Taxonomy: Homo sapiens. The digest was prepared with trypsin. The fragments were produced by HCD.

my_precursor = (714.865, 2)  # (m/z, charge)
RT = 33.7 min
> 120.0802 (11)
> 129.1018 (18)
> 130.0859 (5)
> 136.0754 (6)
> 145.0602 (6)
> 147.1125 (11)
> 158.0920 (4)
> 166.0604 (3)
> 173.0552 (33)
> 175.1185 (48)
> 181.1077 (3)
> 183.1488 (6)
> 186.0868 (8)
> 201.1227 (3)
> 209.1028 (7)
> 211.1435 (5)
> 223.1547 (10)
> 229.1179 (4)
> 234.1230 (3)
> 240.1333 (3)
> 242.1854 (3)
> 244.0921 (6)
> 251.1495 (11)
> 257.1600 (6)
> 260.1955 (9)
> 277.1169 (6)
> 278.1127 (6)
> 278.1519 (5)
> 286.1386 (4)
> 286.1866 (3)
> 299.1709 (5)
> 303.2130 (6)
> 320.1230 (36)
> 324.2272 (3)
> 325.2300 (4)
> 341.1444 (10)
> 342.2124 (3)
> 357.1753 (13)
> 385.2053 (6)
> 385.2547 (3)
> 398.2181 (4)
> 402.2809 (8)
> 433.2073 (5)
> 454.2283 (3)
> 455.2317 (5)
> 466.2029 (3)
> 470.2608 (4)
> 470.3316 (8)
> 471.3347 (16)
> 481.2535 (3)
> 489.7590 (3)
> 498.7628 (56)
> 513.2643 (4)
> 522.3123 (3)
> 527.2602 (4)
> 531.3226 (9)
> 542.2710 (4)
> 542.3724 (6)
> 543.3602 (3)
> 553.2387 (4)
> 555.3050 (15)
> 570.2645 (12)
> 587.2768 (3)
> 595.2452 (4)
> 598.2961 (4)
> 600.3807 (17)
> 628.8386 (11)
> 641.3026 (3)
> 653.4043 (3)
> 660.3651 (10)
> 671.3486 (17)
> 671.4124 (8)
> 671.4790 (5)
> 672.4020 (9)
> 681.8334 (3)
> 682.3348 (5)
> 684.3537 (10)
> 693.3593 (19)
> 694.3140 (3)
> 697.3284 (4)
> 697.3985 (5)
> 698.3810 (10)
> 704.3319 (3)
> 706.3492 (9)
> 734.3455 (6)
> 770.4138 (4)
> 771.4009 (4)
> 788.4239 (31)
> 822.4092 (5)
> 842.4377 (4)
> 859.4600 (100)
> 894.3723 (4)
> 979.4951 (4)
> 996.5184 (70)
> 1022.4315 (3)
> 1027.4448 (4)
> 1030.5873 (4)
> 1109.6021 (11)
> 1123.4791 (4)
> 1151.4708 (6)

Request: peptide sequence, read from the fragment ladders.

The precursor m/z of 714.865 at charge 2+ translates to a neutral mass of 1427.715 Da.

In the y series, reading runs from the C-terminus and begins at water plus a proton (19.018):
y1 175.1185: +156.1007 = R
y2 303.2130: +128.0945 = K
y3 402.2809: +99.0679 = V
y4 531.3226: +129.0417 = E
y5 660.3651: +129.0425 = E
y6 788.4239: +128.0588 = Q
y7 859.4600: +71.0361 = A
y8 996.5184: +137.0584 = H
y9 1109.6021: +113.0837 = L/I
MH+ - last y ion: 319.12 = residues not identified by this step

Series: b; read from: N-terminus; start: a proton (1.007):
b ion 173.0552: +172.0479 = possibly D + G
b ion 320.1230: +147.0678 = F
b ion 433.2073: +113.0843 = L/I
b ion 570.2645: +137.0572 = H
b ion 641.3026: +71.0381 = A
b ion 1027.4448: +386.1422 = residues not identified by this step
Subtracting water and the last b ion from MH+: 383.27 = residues not identified by this step

Reading, N- to C-terminus: <172.0479>FLHAQEEVKR (unresolved stretches are given as masses). I and L are not distinguished.

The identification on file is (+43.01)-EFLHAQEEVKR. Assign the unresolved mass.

172.0479 = (+43.01)-E (calculated 172.048)
Calculated mass 1427.716 Da; observed 1427.715 Da.

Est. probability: 99%
Peak assignments: 175.1185 y1, 303.2130 y2, 402.2809 y3, 531.3226 y4, 660.3651 y5, 788.4239 y6, 859.4600 y7, 996.5184 y8, 498.7628 y8^2+, 1109.6021 y9, 555.3050 y9^2+, 628.8386 y10^2+, 173.0552 b1, 320.1230 b2, 433.2073 b3, 570.2645 b4, 641.3026 b5, 1027.4448 b8, 158.0920 y1-NH3, 286.1866 y2-NH3, 385.2547 y3-NH3, 770.4138 y6-H2O, 771.4009 y6-NH3, 842.4377 y7-NH3, 979.4951 y8-NH3, 489.7590 y8-H2O^2+, 145.0602 a1, 542.2710 a4, 706.3492 prec-NH3^2+, 181.1077 int HA-CO, 201.1227 int EV-CO, 209.1028 int HA, 223.1547 int LH-CO, 229.1179 int EV, 251.1495 int LH, 398.2181 int FLH, 466.2029 int HAQE, 120.0802 imm F